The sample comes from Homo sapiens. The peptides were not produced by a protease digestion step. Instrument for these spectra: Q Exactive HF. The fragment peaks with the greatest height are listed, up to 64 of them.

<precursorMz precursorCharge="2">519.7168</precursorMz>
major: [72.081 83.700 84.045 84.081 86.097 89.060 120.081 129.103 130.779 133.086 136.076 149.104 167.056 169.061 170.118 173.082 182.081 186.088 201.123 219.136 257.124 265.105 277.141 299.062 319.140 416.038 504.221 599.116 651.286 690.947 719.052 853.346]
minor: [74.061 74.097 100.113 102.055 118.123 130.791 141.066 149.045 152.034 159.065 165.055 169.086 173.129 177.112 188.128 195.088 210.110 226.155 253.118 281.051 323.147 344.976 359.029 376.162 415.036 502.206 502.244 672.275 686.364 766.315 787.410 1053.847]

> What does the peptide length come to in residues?
Residue count: 10.

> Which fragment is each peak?
y(1) +Y at 182.081, y(2) +H at 319.140, y(3) +G at 376.162, y(5) +GA at 504.221, y(6) +F at 651.286, y(7) +D at 766.315, y(8) +S at 853.346, b(2) +GQ at 186.088, b(2)-17 at 169.061, Imm-Q-17 at 84.045, Imm-F at 120.081, Imm-Y at 136.076

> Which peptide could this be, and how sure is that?
GQSDFGAGHY (confident, 99%)